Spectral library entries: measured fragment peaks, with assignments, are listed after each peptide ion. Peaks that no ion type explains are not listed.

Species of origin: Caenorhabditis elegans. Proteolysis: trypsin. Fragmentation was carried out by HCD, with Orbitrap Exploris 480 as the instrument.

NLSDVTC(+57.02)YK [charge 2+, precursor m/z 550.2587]
```text
129.101 307 (y1-H2O)
130.086 74 (y1-NH3)
136.075 103 (immonium Y)
147.112 112 (y1)
183.112 183 (internal LS-H2O)
200.138 999 (a2)
201.122 87 (internal LS)
228.133 235 (b2)
310.173 67 (y2)
470.205 98 (y3)
571.255 135 (y4)
670.324 181 (y5)
785.343 160 (y6)
872.378 809 (y7)
```
Match probability: 99%

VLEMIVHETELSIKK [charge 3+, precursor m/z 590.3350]
```text
129.101 827 (y1-H2O)
130.086 150 (y1-NH3)
147.112 266 (y1)
185.164 999 (a2)
213.159 370 (b2)
275.206 283 (y2)
374.170 190 (internal LEM)
388.292 155 (y3)
542.802 138 (y9²⁺)
592.337 149 (y10²⁺)
714.389 264 (y12²⁺)
769.916 260 (y13-H2O²⁺)
778.923 498 (y13²⁺)
779.421 554 (y13²⁺ M+1)
835.455 541 (y14²⁺)
947.534 133 (y8)
1084.595 206 (y9)
```
Match probability: 99%